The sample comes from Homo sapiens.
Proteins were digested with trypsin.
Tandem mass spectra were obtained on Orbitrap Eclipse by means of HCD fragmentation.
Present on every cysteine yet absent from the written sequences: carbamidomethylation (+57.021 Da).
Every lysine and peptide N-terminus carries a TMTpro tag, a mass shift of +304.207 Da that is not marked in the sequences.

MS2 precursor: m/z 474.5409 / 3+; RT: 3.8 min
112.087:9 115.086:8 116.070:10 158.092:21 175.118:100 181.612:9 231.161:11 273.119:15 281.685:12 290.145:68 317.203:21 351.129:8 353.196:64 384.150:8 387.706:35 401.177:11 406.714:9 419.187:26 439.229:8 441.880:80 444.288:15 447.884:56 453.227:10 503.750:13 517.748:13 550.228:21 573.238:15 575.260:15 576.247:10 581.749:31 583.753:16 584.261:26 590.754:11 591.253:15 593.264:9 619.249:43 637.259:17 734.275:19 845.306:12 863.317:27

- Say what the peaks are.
  175.118 y1 | 290.145 y2 | 419.187 y3 | 550.228 y4 | 231.161 b1^2 | 353.196 b3^2 | 158.092 y1-NH3 | 273.119 y2-NH3 | 401.177 y3-H2O | 619.249 y5-H3PO4 | 734.275 y6-H3PO4 | 863.317 y7-H3PO4 | 387.706 b4-H3PO4^2 | 453.227 b5-H3PO4^2 | 517.748 b6-H3PO4^2 | 575.260 b7-H3PO4^2 | 441.880 parent-H3PO4^3 | 112.087 immonium R-NH3

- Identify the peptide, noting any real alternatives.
  REDS(+79.97)MEDR
Estimated confidence: very high, 99%
Alternative assignments: none in contention